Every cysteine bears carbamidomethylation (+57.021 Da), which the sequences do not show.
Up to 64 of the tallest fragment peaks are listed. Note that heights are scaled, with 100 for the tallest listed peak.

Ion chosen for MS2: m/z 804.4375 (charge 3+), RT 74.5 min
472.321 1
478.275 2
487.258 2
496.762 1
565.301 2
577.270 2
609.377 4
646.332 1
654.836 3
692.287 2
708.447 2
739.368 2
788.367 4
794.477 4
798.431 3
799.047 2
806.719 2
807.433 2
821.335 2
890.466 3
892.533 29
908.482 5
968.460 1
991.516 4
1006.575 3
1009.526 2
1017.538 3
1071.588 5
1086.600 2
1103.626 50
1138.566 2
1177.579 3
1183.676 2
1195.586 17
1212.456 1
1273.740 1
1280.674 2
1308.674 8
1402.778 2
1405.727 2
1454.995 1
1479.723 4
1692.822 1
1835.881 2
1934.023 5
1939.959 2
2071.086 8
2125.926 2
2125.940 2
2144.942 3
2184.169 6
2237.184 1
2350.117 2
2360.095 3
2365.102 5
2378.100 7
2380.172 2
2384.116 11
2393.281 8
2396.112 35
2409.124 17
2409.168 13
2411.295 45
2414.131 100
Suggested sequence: NLLHSLETTEGLPNPSVHLALR
Posterior probability: 99%
Close rivals: none found
Mods: none; Matched intensity: 47%; Backbone bonds with an ion: 16 of 21; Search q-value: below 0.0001; Protein: Transcobalamin II (tcn2, A0A8C9XW18); Measured neutral mass: 2410.291 Da; Residues the ladder does not order: N1-L2, L6-E7, P15-S16, L19-L21
Interpreted peaks: 472.321: y4, 609.377: y5, 708.447: y6, 892.533: y8, 1006.575: y9, 1103.626: y10, 1273.740: y12, 1402.778: y13, 1934.023: y18, 2071.086: y19, 2184.169: y20, 478.275: b4, 565.301: b5, 807.433: b7, 908.482: b8, 1009.526: b9, 1138.566: b10, 1195.586: b11, 1308.674: b12, 654.836: b12++, 1405.727: b13, 2237.184: b21, 1086.600: y10-NH3, 890.466: b8-H2O, 991.516: b9-H2O, 1177.579: b11-H2O, 646.332: b12-NH3++, 1280.674: a12, 798.431: p-H2O+++, 2411.295: p

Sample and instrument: enzyme=trypsin. Analysis was carried out on timsTOF Pro.